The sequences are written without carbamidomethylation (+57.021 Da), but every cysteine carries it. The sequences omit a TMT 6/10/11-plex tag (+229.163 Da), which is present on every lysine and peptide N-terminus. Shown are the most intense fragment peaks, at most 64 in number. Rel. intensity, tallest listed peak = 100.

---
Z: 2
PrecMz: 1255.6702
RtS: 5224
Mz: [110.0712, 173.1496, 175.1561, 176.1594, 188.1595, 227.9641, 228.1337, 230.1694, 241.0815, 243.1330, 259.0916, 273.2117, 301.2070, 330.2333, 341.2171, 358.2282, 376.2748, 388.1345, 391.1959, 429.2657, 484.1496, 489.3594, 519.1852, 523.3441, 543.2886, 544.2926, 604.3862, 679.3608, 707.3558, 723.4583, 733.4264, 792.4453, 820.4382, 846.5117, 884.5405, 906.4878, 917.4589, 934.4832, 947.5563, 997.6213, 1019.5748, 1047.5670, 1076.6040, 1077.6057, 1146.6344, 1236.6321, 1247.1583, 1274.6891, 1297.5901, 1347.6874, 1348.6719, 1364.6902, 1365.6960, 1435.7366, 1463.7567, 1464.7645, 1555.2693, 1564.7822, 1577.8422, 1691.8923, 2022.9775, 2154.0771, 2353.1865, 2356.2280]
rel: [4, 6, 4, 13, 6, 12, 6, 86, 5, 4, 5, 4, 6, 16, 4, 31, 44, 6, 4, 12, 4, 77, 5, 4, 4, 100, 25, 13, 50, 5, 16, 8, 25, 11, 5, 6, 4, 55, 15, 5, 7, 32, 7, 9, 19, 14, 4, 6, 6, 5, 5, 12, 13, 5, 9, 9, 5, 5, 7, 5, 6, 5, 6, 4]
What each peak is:
228.1337 → internal LN
230.1694 → cleaved tag
243.1330 → internal LE
330.2333 → a1
341.2171 → internal LNL
358.2282 → b1
376.2748 → y1
391.1959 → internal YLN
429.2657 → b2
489.3594 → y2
519.1852 → internal QCET
544.2926 → b3
604.3862 → y3
679.3608 → a4
707.3558 → b4
733.4264 → y4
792.4453 → a5
820.4382 → b5
846.5117 → y5
906.4878 → a6
917.4589 → b6-NH3
934.4832 → b6
947.5563 → y6
1019.5748 → a7
1047.5670 → b7
1076.6040 → y7
1077.6057 → y7 13C
1146.6344 → b8
1236.6321 → y8
1247.1583 → precursor-NH3^2
1274.6891 → b9
1364.6902 → y9
1365.6960 → y9 13C
1463.7567 → y10
1464.7645 → y10 13C
Possible sequences: {"QADYLNLVQCETLEDLK": "confident, 99%"}
Modified residues: only the fixed ones
Formula: C104[13C]8H182N24[15N]2O36S
Precursor error: +4.7 ppm
Intensity explained: 82%
Backbone bonds with an ion: 16 of 16
Neutral mass: 2509.326 Da
Residues whose order the peaks leave open: none

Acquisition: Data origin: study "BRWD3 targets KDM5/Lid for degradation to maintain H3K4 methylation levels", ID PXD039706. Species of origin: Drosophila melanogaster. Experimental condition: material: embryos; time: 18-24 h after egg laying; extract: anti-HA immunoprecipitation; mixed conditions: BRWD3-HA IP and Oregon-R control IP, 3 replicates each. Enzymatic digestion was performed using trypsin. The peptide ions were fragmented by HCD; the mass spectrometer was Orbitrap Fusion.